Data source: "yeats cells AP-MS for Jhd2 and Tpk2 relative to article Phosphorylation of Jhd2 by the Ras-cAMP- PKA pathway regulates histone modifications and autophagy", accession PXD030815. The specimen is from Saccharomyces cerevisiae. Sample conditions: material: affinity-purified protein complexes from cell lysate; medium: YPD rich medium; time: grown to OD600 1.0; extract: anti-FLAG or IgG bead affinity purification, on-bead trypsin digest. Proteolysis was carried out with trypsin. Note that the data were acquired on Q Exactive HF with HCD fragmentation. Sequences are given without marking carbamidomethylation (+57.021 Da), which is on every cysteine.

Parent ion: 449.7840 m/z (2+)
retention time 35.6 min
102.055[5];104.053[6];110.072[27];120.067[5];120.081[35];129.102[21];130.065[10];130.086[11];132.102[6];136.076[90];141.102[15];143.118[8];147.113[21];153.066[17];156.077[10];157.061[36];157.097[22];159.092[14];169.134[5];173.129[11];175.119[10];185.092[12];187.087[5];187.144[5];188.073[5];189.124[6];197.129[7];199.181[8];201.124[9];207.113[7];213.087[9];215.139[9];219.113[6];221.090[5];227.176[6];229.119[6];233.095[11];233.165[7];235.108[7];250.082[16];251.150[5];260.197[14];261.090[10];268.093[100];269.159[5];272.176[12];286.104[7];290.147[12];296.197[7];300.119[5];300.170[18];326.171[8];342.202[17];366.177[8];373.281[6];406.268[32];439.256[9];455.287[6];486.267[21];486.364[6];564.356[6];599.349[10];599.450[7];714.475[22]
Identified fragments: y1 = 147.11; y2 = 260.20; y3 = 373.28; y4 = 486.36; y5 = 599.45; y6 = 714.48; y7²⁺ = 406.27; b2 = 185.09; b3 = 300.12; y1-H2O = 129.10; y1-NH3 = 130.09; a2 = 157.10
First choice: SPDLLILK
Confidence in the match: firm
Calculated mass: 897.5535 Da
Precursor error: -0.1 ppm
Explained intensity: 20%
Bond coverage: 7 of 7
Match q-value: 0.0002
From protein: NAD-specific glutamate dehydrogenase (GDH2, P33327)
Taxon: Saccharomyces cerevisiae
Observed mass: 897.553 Da
Order not fixed by the main ion series: none